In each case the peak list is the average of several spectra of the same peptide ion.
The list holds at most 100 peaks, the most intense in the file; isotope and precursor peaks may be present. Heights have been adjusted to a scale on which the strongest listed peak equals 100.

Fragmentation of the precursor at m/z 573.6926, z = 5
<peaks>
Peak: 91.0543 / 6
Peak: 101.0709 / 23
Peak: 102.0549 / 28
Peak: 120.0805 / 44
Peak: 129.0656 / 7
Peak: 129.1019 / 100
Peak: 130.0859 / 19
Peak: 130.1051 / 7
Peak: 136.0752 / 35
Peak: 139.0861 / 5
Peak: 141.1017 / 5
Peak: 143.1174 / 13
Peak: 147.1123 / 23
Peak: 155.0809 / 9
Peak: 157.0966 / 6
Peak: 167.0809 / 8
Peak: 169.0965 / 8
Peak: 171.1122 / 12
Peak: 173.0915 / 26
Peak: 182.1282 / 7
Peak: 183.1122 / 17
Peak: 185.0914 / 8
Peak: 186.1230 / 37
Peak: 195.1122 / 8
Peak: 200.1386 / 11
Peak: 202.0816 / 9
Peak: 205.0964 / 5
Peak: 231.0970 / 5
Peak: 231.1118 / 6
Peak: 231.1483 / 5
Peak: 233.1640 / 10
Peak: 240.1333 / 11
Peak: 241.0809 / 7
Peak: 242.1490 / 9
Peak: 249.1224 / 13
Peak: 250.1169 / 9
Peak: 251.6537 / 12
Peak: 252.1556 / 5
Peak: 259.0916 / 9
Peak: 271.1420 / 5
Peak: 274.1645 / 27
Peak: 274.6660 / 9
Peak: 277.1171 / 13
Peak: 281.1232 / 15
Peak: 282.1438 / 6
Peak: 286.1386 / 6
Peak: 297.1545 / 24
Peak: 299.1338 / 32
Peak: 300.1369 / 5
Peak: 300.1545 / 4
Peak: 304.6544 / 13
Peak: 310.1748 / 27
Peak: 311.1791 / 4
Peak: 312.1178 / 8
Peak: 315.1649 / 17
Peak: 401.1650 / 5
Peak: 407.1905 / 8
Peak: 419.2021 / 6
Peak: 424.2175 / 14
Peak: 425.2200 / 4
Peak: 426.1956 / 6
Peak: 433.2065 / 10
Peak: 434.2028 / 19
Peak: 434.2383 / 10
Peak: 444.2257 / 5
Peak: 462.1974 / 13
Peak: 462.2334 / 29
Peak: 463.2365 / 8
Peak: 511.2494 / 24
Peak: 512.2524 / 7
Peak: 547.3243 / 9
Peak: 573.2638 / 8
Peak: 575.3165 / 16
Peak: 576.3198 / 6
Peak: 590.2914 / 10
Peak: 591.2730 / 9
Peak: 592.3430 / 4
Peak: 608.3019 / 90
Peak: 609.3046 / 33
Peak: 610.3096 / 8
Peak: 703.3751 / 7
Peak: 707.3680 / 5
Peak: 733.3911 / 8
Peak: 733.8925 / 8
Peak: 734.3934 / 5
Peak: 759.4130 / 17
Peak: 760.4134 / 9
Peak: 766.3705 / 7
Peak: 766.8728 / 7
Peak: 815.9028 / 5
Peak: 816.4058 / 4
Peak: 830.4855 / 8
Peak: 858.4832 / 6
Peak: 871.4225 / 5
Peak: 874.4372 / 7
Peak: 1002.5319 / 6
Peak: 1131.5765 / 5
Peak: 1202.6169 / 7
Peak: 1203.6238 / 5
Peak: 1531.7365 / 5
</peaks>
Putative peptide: EFIQVAEEAEKDFR(+10.01)DLLNVPSNYK
How sure: strong
Chemical formula: C122[13C]6H196N28[15N]4O42; Explained intensity: 49%; Backbone bonds with an ion: 7 of 23; Protein match: Phosphoserine aminotransferase (serC, P23721); Protein positions: 45-68; Residues whose order the peaks leave open: E1-F2, I3-N18
Matched peaks: 101.07 imm Q, 102.05 a1, 120.08 imm F, 129.10 y1-H2O, 130.09 y1-NH3, 130.11 y1-H2O isotope, 136.08 imm Y, 147.11 y1, 249.12 a2, 277.12 b2, 281.12 internal-PSN-H2O, 282.14 internal-VAE-H2O, 299.13 internal-PSN, 300.14 internal-PSN isotope, 300.15 internal-VAE, 304.65 y5++, 310.17 y2, 311.18 y2 isotope, 401.17 internal-AEEA, 407.19 y3-NH3, 424.22 y3, 425.22 y3 isotope, 462.20 internal-PSNY, 511.25 y4, 512.25 y4 isotope, 590.29 y5-H2O, 591.27 y5-NH3, 608.30 y5, 609.30 y5 isotope, 610.31 y5 2nd isotope, 707.37 y6

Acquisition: Sample source (organism): Escherichia coli. Ions fragmented via HCD.